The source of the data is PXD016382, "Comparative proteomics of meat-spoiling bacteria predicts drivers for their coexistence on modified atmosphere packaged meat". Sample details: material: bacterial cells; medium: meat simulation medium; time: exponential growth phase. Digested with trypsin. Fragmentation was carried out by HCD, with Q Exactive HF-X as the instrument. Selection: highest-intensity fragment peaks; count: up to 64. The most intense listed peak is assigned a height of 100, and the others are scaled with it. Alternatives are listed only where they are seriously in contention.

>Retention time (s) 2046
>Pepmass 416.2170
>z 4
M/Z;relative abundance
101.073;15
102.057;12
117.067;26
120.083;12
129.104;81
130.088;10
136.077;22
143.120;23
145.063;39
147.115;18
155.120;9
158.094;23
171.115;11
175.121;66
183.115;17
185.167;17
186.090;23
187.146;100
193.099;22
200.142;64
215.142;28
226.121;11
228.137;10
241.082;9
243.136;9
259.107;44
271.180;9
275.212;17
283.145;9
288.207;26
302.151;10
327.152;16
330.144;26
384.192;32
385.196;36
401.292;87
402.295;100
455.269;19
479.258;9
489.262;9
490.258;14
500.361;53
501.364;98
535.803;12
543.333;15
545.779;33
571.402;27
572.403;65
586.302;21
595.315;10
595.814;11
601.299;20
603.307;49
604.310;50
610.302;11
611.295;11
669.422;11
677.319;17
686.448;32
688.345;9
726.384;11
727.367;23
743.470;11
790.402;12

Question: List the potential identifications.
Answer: TLEEVGDKLGDDDKK, probability 99%

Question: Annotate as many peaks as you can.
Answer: {"102.057": "Imm-E", "129.104": "y1-H2O", "130.088": "y1-NH3", "147.115": "y1", "187.146": "a2", "215.142": "b2", "275.212": "y2", "545.779": "y10 2+", "595.315": "y11 2+", "595.814": "y11 2+ M+1", "677.319": "y6", "790.402": "y7"}
Another precursor seems to contribute: SGNAVILR (2+, m/z 415.25): b2 145.063, y1 175.121, b3 259.107, y2 288.207, b4 330.144, y3 401.292, y4 500.361, y5 571.402